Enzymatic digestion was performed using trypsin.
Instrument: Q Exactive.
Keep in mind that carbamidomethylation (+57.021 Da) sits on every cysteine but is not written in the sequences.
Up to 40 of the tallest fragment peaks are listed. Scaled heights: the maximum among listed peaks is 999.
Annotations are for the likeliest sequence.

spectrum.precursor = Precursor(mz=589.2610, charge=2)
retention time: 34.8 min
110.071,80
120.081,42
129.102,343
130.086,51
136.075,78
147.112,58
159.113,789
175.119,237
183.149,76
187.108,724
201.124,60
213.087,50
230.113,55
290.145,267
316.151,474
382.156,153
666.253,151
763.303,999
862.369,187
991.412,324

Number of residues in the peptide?
Number of residues: 10.

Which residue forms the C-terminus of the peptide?
R, arginine.

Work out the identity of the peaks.
175.119 y1 +R
290.145 y2 +D
666.253 y5 +CTD
763.303 y6 +P
382.156 y6²⁺
862.369 y7 +V
991.412 y8 +E
187.108 b2 +SV
316.151 b3 +E
159.113 a2

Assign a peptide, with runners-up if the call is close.
SVEVPCTDDR
Match confidence: very strong

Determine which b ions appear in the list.
b2 and b3.